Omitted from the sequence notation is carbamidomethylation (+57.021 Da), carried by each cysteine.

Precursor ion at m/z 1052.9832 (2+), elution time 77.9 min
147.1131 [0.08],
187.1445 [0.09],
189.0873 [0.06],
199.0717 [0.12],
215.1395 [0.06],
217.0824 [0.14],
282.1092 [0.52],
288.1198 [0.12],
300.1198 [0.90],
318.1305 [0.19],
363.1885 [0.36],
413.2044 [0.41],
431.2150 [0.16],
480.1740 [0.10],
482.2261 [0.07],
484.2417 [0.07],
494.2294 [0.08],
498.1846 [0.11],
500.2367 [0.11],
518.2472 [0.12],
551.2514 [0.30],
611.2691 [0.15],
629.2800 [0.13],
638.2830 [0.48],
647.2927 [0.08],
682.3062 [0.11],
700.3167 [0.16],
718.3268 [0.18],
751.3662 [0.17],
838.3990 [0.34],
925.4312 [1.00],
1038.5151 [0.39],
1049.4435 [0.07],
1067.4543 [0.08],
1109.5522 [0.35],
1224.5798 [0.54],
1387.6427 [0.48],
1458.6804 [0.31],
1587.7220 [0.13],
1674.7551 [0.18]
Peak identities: y1 +K = 147.1131; y3 +SE = 363.1885; y4 +M = 494.2294; y5 +G = 551.2514; y6 +S = 638.2830; y7 +L = 751.3662; y8 +S = 838.3990; y9 +S = 925.4312; y10 +I = 1038.5151; y11 +A = 1109.5522; y12 +D = 1224.5798; y13 +Y = 1387.6427; y14 +A = 1458.6804; y15 +E = 1587.7220; y16 +S = 1674.7551; b2 +DT = 217.0824; b3 +T = 318.1305; b4 +L = 431.2150; b5 +S = 518.2472; b6 +E = 647.2927; b7 +A = 718.3268; b10 +YDA = 1067.4543; b2-18 = 199.0717; b3-18 = 300.1198; b4-18 = 413.2044; b5-18 = 500.2367; b6-18 = 629.2800; b7-18 = 700.3167; b10-18 = 1049.4435; a2 = 189.0873; int. TL-28 = 187.1445; int. TL = 215.1395; int. SEA = 288.1198
Proposed peptide: DTTLSEAYDAISSLSGMSEK, probability 99%
Precursor mass error: +0.0 ppm
Bond coverage: 17 of 19
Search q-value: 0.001
Measured neutral mass: 2103.952 Da
Cleavage: one end was not made by the enzyme
Order taken from the database: D1-T2, S18-E19

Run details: The sample: organism: mouse cecal microbiota; treatment: 100% U-13C glucose labelling; medium: deoxygenated M9 medium with 0.3 g/L sodium thioglycolate; setting: anaerobic incubation. The sample was digested using trypsin. Instrument = Orbitrap Fusion Lumos; fragmentation = HCD.